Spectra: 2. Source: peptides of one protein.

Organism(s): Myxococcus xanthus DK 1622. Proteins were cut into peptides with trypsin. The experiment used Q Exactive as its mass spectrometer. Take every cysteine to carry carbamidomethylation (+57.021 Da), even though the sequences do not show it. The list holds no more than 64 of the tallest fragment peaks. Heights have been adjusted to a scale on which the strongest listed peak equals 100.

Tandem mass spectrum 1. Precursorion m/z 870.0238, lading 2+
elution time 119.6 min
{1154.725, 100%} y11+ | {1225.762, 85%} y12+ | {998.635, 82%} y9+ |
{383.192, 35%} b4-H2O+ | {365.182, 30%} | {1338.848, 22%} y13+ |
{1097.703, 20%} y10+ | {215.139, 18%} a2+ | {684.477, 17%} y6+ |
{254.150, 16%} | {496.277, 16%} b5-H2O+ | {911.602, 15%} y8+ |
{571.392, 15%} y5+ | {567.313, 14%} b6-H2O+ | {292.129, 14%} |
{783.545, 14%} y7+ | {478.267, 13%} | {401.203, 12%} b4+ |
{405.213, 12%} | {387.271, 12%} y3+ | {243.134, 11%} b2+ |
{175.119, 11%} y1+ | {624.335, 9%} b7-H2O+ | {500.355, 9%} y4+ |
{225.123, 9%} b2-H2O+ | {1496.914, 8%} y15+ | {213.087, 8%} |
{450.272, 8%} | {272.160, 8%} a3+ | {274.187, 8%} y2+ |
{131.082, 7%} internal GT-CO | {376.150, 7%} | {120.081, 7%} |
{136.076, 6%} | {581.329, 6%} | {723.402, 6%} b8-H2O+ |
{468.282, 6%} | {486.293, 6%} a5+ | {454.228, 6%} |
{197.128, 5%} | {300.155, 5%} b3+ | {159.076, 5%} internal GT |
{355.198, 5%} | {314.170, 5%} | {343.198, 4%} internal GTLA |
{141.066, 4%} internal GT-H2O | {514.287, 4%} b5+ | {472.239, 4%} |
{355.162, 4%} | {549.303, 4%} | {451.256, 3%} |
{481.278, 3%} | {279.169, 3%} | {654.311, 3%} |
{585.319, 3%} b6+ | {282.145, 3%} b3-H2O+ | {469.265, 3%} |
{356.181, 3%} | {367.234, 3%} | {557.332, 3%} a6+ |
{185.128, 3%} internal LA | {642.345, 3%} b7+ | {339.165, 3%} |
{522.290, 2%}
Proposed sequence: ELGTLAGVSQVLALLVR (confident)

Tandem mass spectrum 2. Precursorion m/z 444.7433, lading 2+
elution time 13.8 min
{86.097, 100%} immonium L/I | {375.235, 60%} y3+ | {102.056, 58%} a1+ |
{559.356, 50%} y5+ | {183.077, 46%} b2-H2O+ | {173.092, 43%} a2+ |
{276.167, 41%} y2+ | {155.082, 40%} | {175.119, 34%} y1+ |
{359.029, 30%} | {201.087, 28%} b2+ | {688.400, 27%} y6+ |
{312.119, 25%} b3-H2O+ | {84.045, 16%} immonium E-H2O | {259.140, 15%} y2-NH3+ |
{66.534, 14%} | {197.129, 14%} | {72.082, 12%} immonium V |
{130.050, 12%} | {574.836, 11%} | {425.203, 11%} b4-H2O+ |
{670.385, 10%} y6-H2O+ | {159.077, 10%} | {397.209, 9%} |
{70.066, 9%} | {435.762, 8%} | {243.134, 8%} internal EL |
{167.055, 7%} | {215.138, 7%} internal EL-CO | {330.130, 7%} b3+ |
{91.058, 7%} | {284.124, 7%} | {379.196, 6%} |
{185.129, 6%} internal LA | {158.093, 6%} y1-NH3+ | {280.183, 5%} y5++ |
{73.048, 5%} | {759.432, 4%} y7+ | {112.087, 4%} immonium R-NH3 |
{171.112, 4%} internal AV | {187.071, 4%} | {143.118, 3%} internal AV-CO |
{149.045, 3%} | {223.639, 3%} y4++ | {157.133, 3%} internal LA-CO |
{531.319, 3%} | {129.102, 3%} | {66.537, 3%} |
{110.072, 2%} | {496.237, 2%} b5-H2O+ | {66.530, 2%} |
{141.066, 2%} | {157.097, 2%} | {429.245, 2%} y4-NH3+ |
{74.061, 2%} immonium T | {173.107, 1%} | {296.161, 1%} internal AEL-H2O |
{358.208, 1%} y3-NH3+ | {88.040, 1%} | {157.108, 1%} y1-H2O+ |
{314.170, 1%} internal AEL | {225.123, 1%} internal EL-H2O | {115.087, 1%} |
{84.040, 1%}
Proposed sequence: EAELAVTR (confident)

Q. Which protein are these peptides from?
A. PEGA domain-containing protein (MXAN_5743, Q1D0E3).

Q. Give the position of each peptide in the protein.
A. EAELAVTR (76-83), ELGTLAGVSQVLALLVR (306-322).

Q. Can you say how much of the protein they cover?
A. 4% of the protein: 25 of 608 residues.